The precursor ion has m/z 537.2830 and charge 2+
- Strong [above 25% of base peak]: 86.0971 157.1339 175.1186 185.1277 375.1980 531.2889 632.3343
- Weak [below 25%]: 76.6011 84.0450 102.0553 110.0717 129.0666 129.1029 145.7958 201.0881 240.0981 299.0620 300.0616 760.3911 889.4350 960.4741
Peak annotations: 175.1186 (y1), 375.1980 (y3), 531.2889 (y5), 632.3343 (y6), 760.3911 (y7), 889.4350 (y8), 960.4741 (y9), 185.1277 (b2), 157.1339 (a2), 201.0881 (AE internal), 84.0450 (imm(E-H2O)), 86.0971 (imm(L/I)), 102.0553 (imm(E))
Sequence: LAEQTGVAER (secure)
Calculated monoisotopic mass: 1072.5513 Da | Mass error: +0.1 ppm | Bonds covered: 7 of 9 | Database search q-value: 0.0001

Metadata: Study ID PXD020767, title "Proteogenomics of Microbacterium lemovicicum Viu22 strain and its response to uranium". The sample comes from Microbacterium sp. LEw-1055. Conditions of this sample: strain: Viu22. Peptides were produced with trypsin as the protease. Note that the instrument was Q Exactive HF.